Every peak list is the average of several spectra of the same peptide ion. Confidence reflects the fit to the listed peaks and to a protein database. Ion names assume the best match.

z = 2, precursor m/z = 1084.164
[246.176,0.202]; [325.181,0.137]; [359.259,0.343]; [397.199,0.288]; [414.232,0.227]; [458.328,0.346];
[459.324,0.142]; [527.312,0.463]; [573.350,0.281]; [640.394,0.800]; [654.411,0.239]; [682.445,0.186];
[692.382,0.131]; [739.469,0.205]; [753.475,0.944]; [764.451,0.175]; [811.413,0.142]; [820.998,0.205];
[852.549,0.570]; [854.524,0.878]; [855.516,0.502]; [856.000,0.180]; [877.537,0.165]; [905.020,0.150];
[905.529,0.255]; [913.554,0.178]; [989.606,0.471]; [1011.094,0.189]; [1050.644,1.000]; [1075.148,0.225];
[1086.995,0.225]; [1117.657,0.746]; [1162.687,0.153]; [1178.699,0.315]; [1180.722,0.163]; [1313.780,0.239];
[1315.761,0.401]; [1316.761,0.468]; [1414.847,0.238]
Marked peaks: 246.176: y2, 359.259: y3, 458.328: y4, 573.350: y5, 854.524: y8, 1050.644: y10, 1178.699: y11, 1315.761: y12, 1414.847: y13, 764.451: y14(2+), 820.998: y15(2+), 877.537: y16(2+), 414.232: b5, 527.312: b6, 640.394: b7, 753.475: b8, 852.549: b9, 989.606: b10, 1117.657: b11, 1313.780: b13, 905.020: b18(2+), 1011.094: b20(2+), 739.469: y7-18, 325.181: b4-18, 1075.148: parent-18(2+), 397.199: int. PLAD, 459.324: y4 isotope, 855.516: y8 isotope, 905.529: b18(2+) isotope, 1316.761: y12 isotope
Possible peptides:
1) VATAALLLVHQPVPLADVLVK: 0.99
Theoretical neutral mass: 2166.3140 Da; Share of listed intensity explained: 88%

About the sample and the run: Sampled organism(s): Zea mays. Precursor fragmentation: CID.